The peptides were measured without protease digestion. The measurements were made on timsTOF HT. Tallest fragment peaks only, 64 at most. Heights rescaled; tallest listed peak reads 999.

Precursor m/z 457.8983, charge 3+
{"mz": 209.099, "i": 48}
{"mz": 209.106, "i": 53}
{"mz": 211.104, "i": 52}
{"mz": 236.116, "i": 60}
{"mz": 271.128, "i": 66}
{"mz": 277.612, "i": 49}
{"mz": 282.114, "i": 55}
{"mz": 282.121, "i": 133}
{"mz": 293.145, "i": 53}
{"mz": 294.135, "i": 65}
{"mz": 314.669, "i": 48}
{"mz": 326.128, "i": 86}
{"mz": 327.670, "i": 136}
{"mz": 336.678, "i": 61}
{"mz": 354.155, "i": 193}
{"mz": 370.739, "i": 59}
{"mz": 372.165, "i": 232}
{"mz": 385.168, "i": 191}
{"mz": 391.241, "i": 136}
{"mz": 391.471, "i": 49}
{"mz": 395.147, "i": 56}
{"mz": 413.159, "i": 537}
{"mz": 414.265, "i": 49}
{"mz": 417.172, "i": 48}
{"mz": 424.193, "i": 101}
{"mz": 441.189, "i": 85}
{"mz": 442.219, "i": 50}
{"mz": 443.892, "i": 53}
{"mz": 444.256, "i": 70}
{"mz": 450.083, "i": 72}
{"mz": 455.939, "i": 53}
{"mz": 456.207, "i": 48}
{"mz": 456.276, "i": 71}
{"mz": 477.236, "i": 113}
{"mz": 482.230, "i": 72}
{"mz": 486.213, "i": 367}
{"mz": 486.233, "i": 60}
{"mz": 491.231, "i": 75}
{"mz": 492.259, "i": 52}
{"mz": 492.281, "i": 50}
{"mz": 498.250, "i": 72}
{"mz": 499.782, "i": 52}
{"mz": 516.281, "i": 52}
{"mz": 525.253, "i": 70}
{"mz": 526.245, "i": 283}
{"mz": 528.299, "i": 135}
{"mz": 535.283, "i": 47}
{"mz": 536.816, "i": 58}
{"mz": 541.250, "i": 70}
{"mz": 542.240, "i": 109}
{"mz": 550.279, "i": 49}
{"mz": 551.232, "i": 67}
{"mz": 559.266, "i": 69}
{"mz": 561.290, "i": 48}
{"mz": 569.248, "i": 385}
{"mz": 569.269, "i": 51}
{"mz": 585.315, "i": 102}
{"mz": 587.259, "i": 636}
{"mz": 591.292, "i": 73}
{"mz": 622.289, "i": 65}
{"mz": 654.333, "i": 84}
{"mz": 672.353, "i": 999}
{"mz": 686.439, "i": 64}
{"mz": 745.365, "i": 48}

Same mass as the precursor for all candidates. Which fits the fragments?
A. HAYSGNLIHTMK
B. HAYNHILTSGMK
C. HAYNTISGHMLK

Answer: C (HAYNTISGHMLK). The number of matched b and y ions is 2 for A, 3 for B and 11 for C.

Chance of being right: 0.99
Fragment ions:
| m/z | ion |
|---|---|
| 209.106 | b2 |
| 282.121 | internal SGH |
| 294.135 | b5++ |
| 326.128 | internal GHM |
| 327.670 | y6-H2O++ |
| 336.678 | y6++ |
| 354.155 | b3-H2O |
| 372.165 | b3 |
| 391.241 | y3 |
| 413.159 | internal SGHM |
| 482.230 | b9-H2O++ |
| 486.213 | b4 |
| 491.231 | b9++ |
| 492.259 | y9-NH3++ |
| 528.299 | y4 |
| 559.266 | a5 |
| 569.248 | b5-H2O |
| 585.315 | y5 |
| 587.259 | b5 |
| 654.333 | y6-H2O |
| 672.353 | y6 |